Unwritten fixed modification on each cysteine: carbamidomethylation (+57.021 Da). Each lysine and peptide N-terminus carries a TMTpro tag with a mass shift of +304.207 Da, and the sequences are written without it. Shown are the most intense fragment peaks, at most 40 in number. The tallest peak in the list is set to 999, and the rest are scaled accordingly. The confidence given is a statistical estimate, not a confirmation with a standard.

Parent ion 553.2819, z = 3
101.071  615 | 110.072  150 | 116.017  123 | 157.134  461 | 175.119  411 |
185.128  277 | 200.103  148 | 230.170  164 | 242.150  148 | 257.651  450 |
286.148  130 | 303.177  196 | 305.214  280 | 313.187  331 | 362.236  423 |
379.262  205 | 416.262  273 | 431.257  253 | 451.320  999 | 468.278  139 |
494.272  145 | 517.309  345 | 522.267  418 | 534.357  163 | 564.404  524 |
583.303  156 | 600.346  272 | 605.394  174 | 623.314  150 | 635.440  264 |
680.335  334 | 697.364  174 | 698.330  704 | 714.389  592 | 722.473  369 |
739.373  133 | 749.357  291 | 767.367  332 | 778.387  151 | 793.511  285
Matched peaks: 101.071 is Q immonium | 175.119 is y1 | 286.148 is y2-NH3 | 303.177 is y2 | 305.214 is cleaved tag | 362.236 is b1 | 416.262 is y3 | 494.272 is a2 | 517.309 is y4 | 522.267 is b2 | 600.346 is y5-CH4SO | 623.314 is b3 | 680.335 is b4 | 714.389 is y6-CH4SO | 739.373 is a5 | 749.357 is b5-H2O | 767.367 is b5 | 778.387 is y6
Proposed peptide: GCTGSLNM[+15.9949]TLQR (almost certain)
Modifications: oxidation on M8 | Calculated mass: 1656.8248 Da | Error: -0.6 ppm | Bonds covered: 10 of 11 | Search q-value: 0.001 | Organism: Homo sapiens | Residues whose order the peaks leave open: N7-M8

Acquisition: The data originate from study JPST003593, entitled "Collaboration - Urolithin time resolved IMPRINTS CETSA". This sample is of Homo sapiens origin. Conditions of this sample: strain: HEK293; material: cells; fraction: 8. The proteins had been digested by trypsin. Tandem mass spectra were obtained on Q Exactive by means of HCD fragmentation.